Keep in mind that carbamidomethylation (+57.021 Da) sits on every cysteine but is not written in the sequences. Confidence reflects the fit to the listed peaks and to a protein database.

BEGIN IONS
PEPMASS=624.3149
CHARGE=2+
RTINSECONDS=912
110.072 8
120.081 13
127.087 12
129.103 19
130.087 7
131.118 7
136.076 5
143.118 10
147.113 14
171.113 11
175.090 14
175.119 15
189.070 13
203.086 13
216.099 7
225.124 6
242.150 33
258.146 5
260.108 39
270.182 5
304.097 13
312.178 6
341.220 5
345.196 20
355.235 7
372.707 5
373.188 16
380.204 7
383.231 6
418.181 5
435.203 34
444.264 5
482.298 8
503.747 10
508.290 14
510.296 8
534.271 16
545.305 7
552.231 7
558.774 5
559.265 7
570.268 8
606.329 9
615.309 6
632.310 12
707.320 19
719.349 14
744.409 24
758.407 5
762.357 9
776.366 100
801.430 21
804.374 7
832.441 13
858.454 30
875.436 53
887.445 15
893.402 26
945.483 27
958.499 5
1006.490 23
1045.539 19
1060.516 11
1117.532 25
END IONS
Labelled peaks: 175.119 (y1 +R), 312.178 (y2 +H), 570.268 (y4 +EE), 707.320 (y5 +H), 893.402 (y6 +W), 1006.490 (y7 +I), 503.747 (y7^2), 242.150 (b2 +IQ), 355.235 (b3 +I), 558.774 (y8-H2O^2), 559.265 (y8-NH3^2), 225.124 (b2-NH3), 615.309 (precursor-H2O^2), 110.072 (immonium H)
Candidate: IQIWHEEHR
Reliability: 99%
Mods: none; Molecular formula: C56H82N18O15; Matched intensity: 19%; Cleavages seen: 6 of 8; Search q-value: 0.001; Protein: Ezrin a (ezra, Q503E6); Protein positions: 172-180; Taxon: Danio rerio; Precursor neutral mass: 1246.615 Da

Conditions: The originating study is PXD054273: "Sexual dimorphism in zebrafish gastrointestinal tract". Sample organism: Danio rerio. The sample: material: gastrointestinal tract. Digestion was done with trypsin. Acquired on Q Exactive HF with HCD.